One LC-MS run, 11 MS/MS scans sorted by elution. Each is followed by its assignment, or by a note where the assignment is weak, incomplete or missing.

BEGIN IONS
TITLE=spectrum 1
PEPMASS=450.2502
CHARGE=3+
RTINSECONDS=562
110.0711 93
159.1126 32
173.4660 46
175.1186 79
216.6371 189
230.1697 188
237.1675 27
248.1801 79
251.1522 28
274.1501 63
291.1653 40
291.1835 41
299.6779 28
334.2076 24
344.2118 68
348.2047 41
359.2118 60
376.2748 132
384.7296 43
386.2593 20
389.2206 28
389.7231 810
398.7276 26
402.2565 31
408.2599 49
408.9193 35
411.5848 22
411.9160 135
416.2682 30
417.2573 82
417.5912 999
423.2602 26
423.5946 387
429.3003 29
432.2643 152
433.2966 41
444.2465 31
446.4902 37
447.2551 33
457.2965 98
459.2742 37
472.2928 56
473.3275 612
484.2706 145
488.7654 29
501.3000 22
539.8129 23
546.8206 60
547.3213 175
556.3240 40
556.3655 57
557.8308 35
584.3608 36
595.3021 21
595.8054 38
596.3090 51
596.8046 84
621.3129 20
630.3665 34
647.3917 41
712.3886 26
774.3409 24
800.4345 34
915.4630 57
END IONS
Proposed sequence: [TMT6plex]-NIVEDDTRR selected as M+2 - low
Assigned peaks: y1 (175.1186) | y3 (432.2643) | y3++ (216.6371) | y4++ (274.1501) | b1 (344.2118) | b2 (457.2965) | b3 (556.3655) | b5 (800.4345) | b6 (915.4630) | y6-NH3 (774.3409) | a2 (429.3003) | cleaved tag (230.1697)

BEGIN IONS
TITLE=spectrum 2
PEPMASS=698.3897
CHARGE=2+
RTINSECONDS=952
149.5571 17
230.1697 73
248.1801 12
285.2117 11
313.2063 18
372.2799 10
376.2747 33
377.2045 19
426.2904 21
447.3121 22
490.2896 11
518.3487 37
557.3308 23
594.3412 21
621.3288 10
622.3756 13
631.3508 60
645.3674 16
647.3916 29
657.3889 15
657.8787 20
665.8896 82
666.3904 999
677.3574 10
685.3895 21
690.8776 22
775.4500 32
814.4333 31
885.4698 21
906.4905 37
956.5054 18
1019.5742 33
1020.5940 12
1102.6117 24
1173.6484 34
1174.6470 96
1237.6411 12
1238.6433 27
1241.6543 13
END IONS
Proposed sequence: [TMT6plex]-M[Oxidation]LMQEAAK[TMT6plex] - fairly high
Assigned peaks: y1 (376.2747) | y2 (447.3121) | y3 (518.3487) | y4 (647.3916) | y5 (775.4500) | y6 (906.4905) | y7 (1019.5742) | b1 (377.2045) | b2 (490.2896) | b3 (621.3288) | b2-CH4SO (426.2904) | b3-CH4SO (557.3308) | b4-CH4SO (685.3895) | b5-CH4SO (814.4333) | b6-CH4SO (885.4698) | b7-CH4SO (956.5054) | precursor-CH4SO++ (666.3904) | cleaved tag (230.1697)

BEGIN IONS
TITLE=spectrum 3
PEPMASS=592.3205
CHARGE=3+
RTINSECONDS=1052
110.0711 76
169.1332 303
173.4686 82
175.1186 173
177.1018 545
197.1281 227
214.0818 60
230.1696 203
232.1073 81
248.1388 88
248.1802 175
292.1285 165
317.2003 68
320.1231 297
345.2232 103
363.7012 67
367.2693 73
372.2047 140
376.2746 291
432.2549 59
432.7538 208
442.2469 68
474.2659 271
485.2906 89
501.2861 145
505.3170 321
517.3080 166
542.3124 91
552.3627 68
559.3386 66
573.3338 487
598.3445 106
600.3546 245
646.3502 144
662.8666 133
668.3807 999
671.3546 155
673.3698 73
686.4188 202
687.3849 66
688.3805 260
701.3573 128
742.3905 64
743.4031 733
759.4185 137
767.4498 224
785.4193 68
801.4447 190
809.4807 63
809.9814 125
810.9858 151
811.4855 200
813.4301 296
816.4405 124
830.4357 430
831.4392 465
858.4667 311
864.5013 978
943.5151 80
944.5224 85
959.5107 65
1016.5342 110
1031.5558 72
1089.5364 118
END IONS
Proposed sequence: [TMT6plex]-SPSVSGSLSPESAAIR selected as M+1 - high
Assigned peaks: y1 (175.1186) | y5 (517.3080) | y6 (646.3502) | y7 (743.4031) | y7++ (372.2047) | y8 (830.4357) | y9 (943.5151) | b1 (317.2003) | b3 (501.2861) | b4 (600.3546) | b5 (687.3849) | b7 (831.4392) | b8 (944.5224) | b9 (1031.5558) | b7-H2O (813.4301) | cleaved tag (230.1696)

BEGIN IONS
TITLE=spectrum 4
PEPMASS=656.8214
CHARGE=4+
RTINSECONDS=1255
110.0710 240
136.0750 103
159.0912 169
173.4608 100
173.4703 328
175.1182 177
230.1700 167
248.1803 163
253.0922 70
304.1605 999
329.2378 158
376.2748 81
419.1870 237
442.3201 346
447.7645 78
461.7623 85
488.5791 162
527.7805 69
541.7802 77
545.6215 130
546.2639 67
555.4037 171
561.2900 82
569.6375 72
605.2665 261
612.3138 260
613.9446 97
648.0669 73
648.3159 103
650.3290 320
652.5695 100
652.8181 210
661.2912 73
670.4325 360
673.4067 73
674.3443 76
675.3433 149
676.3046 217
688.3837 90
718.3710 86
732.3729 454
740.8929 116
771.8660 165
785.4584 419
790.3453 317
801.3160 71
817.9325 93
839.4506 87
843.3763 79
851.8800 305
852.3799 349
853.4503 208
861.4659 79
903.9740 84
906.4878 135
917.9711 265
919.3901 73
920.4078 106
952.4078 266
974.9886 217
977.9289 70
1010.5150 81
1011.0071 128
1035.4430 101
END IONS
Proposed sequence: [TMT6plex]-VLIN[Deamidated]DHC[Carbamidomethyl]LREPGAENAWDER - high
Assigned peaks: y1 (175.1182) | y2 (304.1605) | y3 (419.1870) | y4 (605.2665) | y5 (676.3046) | y6 (790.3453) | y7 (919.3901) | y13++ (771.8660) | y14++ (851.8800) | y15++ (920.4078) | y15+++ (613.9446) | y16++ (977.9289) | y17++ (1035.4430) | b1 (329.2378) | b2 (442.3201) | b3 (555.4037) | b4 (670.4325) | b5 (785.4584) | b6++ (461.7623) | b7++ (541.7802) | b10++ (740.8929) | b12++ (817.9325) | b12+++ (545.6215) | b13++ (853.4503) | b14++ (917.9711) | b14+++ (612.3138) | b15++ (974.9886) | b15+++ (650.3290) | b16++ (1010.5150) | y14-NH3++ (843.3763) | b10-NH3++ (732.3729) | precursor-NH3++++ (652.5695) | DH internal (253.0922) | immonium H (110.0710) | immonium W (159.0912) | cleaved tag (230.1700) | precursor-NH3++++ isotope (652.8181) | y14++ isotope (852.3799)

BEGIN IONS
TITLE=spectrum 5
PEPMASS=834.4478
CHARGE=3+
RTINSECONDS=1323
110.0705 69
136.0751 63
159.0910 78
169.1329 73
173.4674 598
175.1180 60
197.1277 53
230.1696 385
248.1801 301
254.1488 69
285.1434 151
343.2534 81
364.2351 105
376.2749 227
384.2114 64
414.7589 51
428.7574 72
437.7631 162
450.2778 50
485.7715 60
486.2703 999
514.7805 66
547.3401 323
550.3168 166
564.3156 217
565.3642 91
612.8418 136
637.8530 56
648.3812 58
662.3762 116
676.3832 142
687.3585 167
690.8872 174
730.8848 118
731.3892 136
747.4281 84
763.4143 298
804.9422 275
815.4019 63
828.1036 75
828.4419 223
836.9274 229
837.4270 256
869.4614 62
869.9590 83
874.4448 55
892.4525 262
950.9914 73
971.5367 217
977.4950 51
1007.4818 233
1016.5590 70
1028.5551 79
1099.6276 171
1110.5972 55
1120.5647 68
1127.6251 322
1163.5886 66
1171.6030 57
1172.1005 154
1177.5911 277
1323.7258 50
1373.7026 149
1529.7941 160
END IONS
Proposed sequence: [TMT6plex]-LLRDEN[Deamidated]GVPVGLDESEGNK[TMT6plex] selected as M+1 - fairly high
Assigned peaks: y1 (376.2749) | y3 (547.3401) | y4 (676.3832) | y5 (763.4143) | y6 (892.4525) | y7 (1007.4818) | y8 (1120.5647) | y9 (1177.5911) | y11 (1373.7026) | y11++ (687.3585) | y13 (1529.7941) | b1 (343.2534) | b4++ (364.2351) | b5++ (428.7574) | b6 (971.5367) | b6++ (486.2703) | b7 (1028.5551) | b7++ (514.7805) | b8 (1127.6251) | b8++ (564.3156) | b9++ (612.8418) | b10++ (662.3762) | b11++ (690.8872) | b12++ (747.4281) | b13++ (804.9422) | b14++ (869.4614) | b16++ (977.4950) | y6-H2O (874.4448) | b8-NH3 (1110.5972) | a8 (1099.6276) | precursor-H2O+++ (828.1036) | precursor-NH3+++ (828.4419) | VP-CO internal (169.1329) | VP internal (197.1277) | GVP internal (254.1488) | cleaved tag (230.1696) | b14++ isotope (869.9590)

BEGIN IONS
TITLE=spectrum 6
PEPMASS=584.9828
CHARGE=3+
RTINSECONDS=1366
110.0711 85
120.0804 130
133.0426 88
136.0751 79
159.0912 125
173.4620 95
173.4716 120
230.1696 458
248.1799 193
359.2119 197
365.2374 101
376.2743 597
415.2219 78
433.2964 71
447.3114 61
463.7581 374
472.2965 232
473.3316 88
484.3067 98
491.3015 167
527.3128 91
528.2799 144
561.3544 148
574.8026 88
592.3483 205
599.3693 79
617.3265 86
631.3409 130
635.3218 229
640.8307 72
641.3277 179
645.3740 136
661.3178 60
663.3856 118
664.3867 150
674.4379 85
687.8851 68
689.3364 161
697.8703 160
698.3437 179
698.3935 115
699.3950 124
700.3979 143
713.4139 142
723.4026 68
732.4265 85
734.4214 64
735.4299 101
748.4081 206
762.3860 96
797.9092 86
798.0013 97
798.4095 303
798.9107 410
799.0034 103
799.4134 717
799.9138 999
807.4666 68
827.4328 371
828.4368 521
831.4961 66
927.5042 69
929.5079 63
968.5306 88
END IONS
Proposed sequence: no peptide assigned

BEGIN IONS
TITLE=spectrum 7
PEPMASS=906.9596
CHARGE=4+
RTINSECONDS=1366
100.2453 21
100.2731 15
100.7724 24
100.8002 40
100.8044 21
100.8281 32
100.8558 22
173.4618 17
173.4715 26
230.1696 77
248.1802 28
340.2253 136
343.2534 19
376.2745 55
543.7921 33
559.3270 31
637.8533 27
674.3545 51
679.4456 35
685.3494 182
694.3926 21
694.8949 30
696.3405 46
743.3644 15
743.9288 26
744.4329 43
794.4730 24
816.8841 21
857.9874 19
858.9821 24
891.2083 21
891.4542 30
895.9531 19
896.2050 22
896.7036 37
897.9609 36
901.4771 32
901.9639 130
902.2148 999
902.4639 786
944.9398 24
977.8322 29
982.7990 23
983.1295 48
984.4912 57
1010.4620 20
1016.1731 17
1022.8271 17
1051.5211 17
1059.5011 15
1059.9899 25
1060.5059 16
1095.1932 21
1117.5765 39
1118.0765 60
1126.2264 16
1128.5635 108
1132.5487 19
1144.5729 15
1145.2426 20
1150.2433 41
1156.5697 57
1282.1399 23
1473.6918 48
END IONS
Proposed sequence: [TMT6plex]-LTDDNK[TMT6plex]EIVVESTSEDGPEYEDFRK[TMT6plex] + a sodium ion in place of a proton (+21.982 Da) (site open) - fairly high
Assigned peaks: y1 (376.2745) | y3 (679.4456) | y3++ (340.2253) | y4 (794.4730) | y6++ (543.7921) | y9++ (685.3494) | y14++ (944.9398) | y21+++ (984.4912) | y22+++ (1022.8271) | b1 (343.2534) | b3 (559.3270) | b4 (674.3545) | b7++ (637.8533) | b8++ (694.3926) | b9++ (743.9288) | b16++ (1128.5635) | b22++ (1473.6918) | cleaved tag (230.1696) | b8++ isotope (694.8949) | b9++ isotope (744.4329)

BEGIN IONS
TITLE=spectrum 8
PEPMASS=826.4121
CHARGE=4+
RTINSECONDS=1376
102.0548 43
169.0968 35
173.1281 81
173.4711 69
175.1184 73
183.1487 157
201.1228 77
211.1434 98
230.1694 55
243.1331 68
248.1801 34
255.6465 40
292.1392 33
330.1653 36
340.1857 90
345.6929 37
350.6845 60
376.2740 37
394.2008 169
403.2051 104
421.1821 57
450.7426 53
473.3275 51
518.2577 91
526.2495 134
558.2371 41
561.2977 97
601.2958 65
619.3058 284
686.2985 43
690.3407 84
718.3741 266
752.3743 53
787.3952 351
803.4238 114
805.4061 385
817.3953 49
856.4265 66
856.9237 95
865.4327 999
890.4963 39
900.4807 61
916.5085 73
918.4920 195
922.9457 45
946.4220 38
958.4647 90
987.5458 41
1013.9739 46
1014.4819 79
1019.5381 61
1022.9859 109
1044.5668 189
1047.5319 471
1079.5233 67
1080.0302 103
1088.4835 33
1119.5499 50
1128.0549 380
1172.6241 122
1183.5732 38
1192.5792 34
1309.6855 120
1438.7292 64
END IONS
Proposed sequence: [TMT6plex]-AGC[Carbamidomethyl]TVSLEPLEADPGHEHQGALLESAVER selected as M+1 - high
Assigned peaks: y1 (175.1184) | y5 (561.2977) | y6 (690.3407) | y7 (803.4238) | y8 (916.5085) | y9 (987.5458) | y10 (1044.5668) | y11 (1172.6241) | y12 (1309.6855) | y13 (1438.7292) | y16++ (865.4327) | y17++ (922.9457) | y18++ (958.4647) | y19++ (1022.9859) | y20++ (1079.5233) | y21++ (1128.0549) | y21+++ (752.3743) | y22++ (1192.5792) | b3 (518.2577) | b4 (619.3058) | b5 (718.3741) | b6 (805.4061) | b7 (918.4920) | b8 (1047.5319) | y16-H2O++ (856.4265) | y16-NH3++ (856.9237) | y19-H2O++ (1013.9739) | y19-NH3++ (1014.4819) | y21-NH3++ (1119.5499) | y22-H2O++ (1183.5732) | b4-H2O (601.2958) | b6-H2O (787.3952) | b7-H2O (900.4807) | a7 (890.4963) | a8 (1019.5381) | TV-CO internal (173.1281) | PL-CO internal (183.1487) | TV internal (201.1228) | PL internal (211.1434) | LE internal (243.1331) | PGH internal (292.1392) | SLE internal (330.1653) | LEP internal (340.1857) | PGHE internal (421.1821) | PLEAD internal (526.2495) | PGHEH internal (558.2371) | PGHEHQ internal (686.2985) | immonium E (102.0548) | cleaved tag (230.1694) | y20++ isotope (1080.0302)

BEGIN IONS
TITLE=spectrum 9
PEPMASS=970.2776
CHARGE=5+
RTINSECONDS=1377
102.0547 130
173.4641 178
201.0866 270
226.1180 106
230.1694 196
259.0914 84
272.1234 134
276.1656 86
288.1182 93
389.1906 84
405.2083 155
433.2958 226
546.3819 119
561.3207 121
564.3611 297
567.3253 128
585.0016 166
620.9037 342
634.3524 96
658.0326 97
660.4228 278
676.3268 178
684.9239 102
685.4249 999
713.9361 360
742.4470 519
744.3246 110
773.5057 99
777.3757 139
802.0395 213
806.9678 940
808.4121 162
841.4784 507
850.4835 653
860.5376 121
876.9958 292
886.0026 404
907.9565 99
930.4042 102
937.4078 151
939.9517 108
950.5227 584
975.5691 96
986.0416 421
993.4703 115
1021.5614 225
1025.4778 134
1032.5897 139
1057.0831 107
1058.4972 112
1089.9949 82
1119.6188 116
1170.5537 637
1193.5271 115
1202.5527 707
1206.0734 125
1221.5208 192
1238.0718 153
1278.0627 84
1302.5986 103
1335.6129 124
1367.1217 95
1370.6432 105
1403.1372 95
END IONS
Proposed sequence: [TMT6plex]-K[TMT6plex]LEALNLEGGESAEAAAEEAPQEGDM[Oxidation]DK[TMT6plex]GTGIWSHDETR selected as M+2 - high
Assigned peaks: y2 (276.1656) | y3 (405.2083) | y6 (744.3246) | y7 (930.4042) | y16++ (1025.4778) | y17++ (1089.9949) | y19++ (1202.5527) | y19+++ (802.0395) | y20++ (1238.0718) | y21++ (1302.5986) | y22++ (1367.1217) | b6++ (564.3611) | b7++ (620.9037) | b8++ (685.4249) | b9++ (713.9361) | b10++ (742.4470) | b11++ (806.9678) | b12++ (850.4835) | b13++ (886.0026) | b14++ (950.5227) | b15++ (986.0416) | b16++ (1021.5614) | b17++ (1057.0831) | y19-CH4SO++ (1170.5537) | y20-CH4SO++ (1206.0734) | b12-H2O++ (841.4784) | b13-H2O++ (876.9958) | EA internal (201.0866) | PQ internal (226.1180) | EE internal (259.0914) | AEA internal (272.1234) | ESA internal (288.1182) | immonium E (102.0547) | cleaved tag (230.1694)

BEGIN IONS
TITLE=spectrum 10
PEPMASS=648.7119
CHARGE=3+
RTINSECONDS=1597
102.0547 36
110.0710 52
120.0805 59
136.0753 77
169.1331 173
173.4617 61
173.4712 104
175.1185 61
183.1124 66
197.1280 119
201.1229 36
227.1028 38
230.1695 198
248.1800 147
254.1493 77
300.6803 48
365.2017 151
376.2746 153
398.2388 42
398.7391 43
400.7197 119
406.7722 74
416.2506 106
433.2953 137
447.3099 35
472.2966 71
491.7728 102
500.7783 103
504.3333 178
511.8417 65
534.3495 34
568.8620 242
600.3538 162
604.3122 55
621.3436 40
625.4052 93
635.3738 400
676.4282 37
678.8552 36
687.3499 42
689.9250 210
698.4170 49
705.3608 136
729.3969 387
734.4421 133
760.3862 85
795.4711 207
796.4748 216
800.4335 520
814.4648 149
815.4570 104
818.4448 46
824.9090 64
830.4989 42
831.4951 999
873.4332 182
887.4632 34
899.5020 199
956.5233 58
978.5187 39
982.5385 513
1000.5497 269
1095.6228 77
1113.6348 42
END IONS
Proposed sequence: [TMT6plex]-EIQEAVTIPVM[Carbamidomethyl]AK[TMT6plex] - low
Assigned peaks: y1 (376.2746) | y2 (447.3099) | y3 (635.3738) | y4 (734.4421) | y5 (831.4951) | y5++ (416.2506) | b2 (472.2966) | b3 (600.3538) | b4 (729.3969) | b5 (800.4335) | b6 (899.5020) | b7 (1000.5497) | b8 (1113.6348) | y5-NH3 (814.4648) | b7-H2O (982.5385) | b8-H2O (1095.6228) | PV-CO internal (169.1331) | VT-H2O internal (183.1124) | PV internal (197.1280) | VT internal (201.1229) | immonium E (102.0547) | cleaved tag (230.1695)

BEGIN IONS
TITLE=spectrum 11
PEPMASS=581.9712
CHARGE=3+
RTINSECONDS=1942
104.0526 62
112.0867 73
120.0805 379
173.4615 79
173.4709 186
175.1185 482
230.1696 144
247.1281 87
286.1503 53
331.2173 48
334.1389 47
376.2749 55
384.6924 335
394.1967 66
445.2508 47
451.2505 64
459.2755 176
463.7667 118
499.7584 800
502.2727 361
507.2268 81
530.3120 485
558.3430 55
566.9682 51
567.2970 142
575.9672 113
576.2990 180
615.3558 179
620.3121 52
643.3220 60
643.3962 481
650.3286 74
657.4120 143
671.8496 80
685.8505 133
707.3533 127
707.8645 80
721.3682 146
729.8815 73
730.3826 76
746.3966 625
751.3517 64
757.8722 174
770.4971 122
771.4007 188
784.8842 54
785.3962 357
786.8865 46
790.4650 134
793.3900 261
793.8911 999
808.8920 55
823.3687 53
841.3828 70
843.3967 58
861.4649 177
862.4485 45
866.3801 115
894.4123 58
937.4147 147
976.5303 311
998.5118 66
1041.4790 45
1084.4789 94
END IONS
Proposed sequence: [TMT6plex]-TQALFADMLGAAQR, carrying a sodium ion in place of a proton (+21.982 Da) at an undetermined site - fairly high
Assigned peaks: y1 (175.1185) | y4 (445.2508) | y5 (502.2727) | y6 (615.3558) | y7 (746.3966) | y12++ (643.3220) | y13++ (707.3533) | b1 (331.2173) | b2 (459.2755) | b3 (530.3120) | b4 (643.3962) | b5 (790.4650) | b7 (998.5118) | y2-NH3 (286.1503) | y8-NH3 (866.3801) | y9-NH3 (937.4147) | y10-NH3 (1084.4789) | precursor-H2O+++ (575.9672) | precursor-NH3+++ (576.2990) | immonium M (104.0526) | immonium R-NH3 (112.0867) | immonium F (120.0805) | cleaved tag (230.1696)

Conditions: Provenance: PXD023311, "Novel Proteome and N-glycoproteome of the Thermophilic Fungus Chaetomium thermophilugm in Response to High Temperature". Species: Thermochaetoides thermophila. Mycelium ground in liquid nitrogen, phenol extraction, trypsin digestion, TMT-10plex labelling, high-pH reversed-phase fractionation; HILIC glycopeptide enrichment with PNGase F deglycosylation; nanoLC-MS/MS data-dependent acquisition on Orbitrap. Sample conditions: strain: CGMCC 3.17990; material: mycelium; medium: CCM medium; time: 3 days growth; temperature: 30, 50 and 55 °C mixed in one TMT set; fraction: 4. Cleavage enzyme: trypsin. Mass spectrometer Q Exactive Plus, fragmentation HCD.